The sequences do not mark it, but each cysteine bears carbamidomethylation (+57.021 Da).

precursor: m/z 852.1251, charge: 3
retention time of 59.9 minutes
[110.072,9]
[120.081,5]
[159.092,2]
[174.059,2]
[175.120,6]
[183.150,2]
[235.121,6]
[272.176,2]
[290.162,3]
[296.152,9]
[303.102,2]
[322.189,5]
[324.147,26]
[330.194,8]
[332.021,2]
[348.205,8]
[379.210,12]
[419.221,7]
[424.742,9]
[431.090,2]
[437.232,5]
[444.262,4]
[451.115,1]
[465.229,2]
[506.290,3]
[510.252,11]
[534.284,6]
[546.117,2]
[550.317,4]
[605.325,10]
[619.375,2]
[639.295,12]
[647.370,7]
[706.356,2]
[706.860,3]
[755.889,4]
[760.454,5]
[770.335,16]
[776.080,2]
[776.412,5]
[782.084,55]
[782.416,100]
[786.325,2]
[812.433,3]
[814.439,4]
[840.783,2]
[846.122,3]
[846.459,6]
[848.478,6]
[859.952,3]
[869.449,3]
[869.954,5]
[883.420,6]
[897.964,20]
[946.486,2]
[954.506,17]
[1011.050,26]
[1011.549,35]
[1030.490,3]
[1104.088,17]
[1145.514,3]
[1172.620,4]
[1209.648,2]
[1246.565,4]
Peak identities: 782.416: y20+++ 13C | 782.084: y20+++ | 1011.549: y18++ 13C | 1011.050: y18++ | 897.964: y16++ | 954.506: y17++ | 1104.088: y19++ | 605.325: y10++ | 424.742: y7++ | 110.072: Imm-H | 348.205: b3 | 330.194: b3-H2O | 647.370: b5 | 534.284: b4 | 846.459: precursor-NH3+++ | 848.478: y7 | 175.120: y1 | 437.232: int(HWL) | 760.454: b6 | 869.954: y15++ 13C | 120.081: Imm-F | 1172.620: y20++ | 755.889: y13++ | 550.317: int(HWLL) | 444.262: y4 | 814.439: y21+++ | 846.122: precursor-H2O+++ | 869.449: y15++ | 706.860: y12++ 13C | 506.290: a4 | 812.433: y14++ | 706.356: y12++ | 946.486: y8-NH3 | 183.150: a2 | 619.375: a5 | 1209.648: y10 | 159.092: Imm-W
Leading candidate: LPHWLLGNLVSDFVDTFRPTAR (prob. 0.99)
Modified residues: none
Calculated monoisotopic mass: 2553.3492 Da
Share of listed intensity explained: 73%
Protein: Mediator of RNA polymerase II transcription subunit 23 (MED23, Q9ULK4)
Position in protein: 196-217
Order taken from the database: S11-D12, F13-D15, T16-R18, P19-A21

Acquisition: Organism: Homo sapiens. The proteins had been digested by trypsin. Frag. method: HCD.